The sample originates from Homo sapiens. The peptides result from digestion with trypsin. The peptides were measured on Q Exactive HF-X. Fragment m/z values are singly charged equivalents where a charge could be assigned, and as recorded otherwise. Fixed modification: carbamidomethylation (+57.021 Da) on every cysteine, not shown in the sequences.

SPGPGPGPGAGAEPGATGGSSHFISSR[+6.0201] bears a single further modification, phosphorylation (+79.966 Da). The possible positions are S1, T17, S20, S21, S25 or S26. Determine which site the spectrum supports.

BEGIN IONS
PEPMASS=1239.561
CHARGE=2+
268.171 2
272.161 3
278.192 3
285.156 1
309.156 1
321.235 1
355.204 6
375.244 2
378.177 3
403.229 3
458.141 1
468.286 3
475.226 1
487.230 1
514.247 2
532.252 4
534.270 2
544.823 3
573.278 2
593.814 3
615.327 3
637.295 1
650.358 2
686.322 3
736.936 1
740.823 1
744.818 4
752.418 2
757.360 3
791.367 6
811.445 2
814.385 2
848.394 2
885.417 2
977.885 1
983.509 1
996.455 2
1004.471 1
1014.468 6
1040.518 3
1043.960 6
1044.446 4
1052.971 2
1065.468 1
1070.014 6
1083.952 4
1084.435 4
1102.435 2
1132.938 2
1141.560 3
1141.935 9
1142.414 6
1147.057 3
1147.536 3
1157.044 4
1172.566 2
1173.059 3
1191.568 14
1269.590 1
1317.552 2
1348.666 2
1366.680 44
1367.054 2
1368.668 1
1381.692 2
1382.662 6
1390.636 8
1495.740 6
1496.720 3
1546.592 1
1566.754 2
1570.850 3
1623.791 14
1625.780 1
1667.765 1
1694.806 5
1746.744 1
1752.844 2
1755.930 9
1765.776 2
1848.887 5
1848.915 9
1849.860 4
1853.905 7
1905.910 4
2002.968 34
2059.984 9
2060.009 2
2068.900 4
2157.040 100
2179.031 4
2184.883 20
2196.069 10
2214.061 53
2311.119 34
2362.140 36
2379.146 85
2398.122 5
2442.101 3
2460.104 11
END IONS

Putting the modification on S1 matches y14 at 1366.680, y24 at 2157.040 and y25 at 2214.061; putting it on T17 does not. The ion evidence from y14 at 1366.680, y24 at 2157.040 and y25 at 2214.061 matches a modified S1 and not a modification on S20. The signal assigned to y14 at 1366.680, y24 at 2157.040 and y25 at 2214.061 is compatible with S1 and not with S21. The answer is S1, corresponding to S[+79.9663]PGPGPGPGAGAEPGATGGSSHFISSR[+6.0201].

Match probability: 99%
Ions assigned: y2 (268.171), y3 (355.204), y4 (468.286), y6 (752.418), y9 (983.509), y10 (1040.518), y11 (1141.560), y14 (1366.680), y15 (1495.740), y16 (1566.754), y17 (1623.791), y18 (1694.806), y20 (1848.887), y21 (1905.910), y22 (2002.968), y23 (2059.984), y24 (2157.040), y25 (2214.061), y26 (2311.119), y14-H2O (1348.666), y24-H2O²⁺ (1070.014), y25-H2O (2196.069), y26-H2O²⁺ (1147.057), y26-NH3²⁺ (1147.536), b5-H3PO4 (378.177), b5-H2O (458.141), b6-H3PO4 (475.226), b7-H3PO4 (532.252), b9-H3PO4 (686.322), b10-H3PO4 (757.360), b11-H3PO4 (814.385), b12-H3PO4 (885.417), b13-H3PO4 (1014.468), b22-H3PO4 (1765.776), internal PGPG (309.156)